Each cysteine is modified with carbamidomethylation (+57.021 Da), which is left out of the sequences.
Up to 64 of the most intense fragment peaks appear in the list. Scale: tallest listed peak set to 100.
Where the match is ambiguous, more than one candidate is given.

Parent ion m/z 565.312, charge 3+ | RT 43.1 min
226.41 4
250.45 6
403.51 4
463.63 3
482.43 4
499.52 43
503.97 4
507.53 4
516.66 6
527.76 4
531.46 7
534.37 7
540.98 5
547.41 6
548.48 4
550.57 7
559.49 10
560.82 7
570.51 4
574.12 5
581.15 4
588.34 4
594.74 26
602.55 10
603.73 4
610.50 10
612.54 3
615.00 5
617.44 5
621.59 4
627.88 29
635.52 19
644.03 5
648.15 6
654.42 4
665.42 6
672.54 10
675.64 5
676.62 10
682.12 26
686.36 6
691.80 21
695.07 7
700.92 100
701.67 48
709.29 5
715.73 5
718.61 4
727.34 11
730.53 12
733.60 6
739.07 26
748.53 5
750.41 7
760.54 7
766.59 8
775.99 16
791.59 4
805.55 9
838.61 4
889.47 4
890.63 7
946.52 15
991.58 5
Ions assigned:
ion	m/z
y8(2+)	403.51
b4	531.46
y5	534.37
p-H2O(3+)	559.49
b5	602.55
b5+i	603.73
y6-H2O	617.44
y6	635.52
b14-H2O(2+)	701.67
y7-H2O	730.53
y7	748.53
b7	760.54
y8	805.55
b8	889.47
b9	946.52
y10	991.58
Top hit: RNLFATGEGITATSKK
Confidence: 0.99
Other contenders: nothing close
Modifications: none
Theoretical neutral mass: 1692.9159 Da
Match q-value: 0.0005
Protein match: Myomesin-1 isoform X1 (MYOM1, A0ABM5GB75)
Location: 187-202
Stretches of unproven order: R1-F4, A12-K16

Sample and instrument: Organism(s): Pogona vitticeps. For digestion, trypsin was used. Which instrument? Orbitrap Fusion Lumos. Fragments were measured at unit resolution, so match them within 0.5 m/z.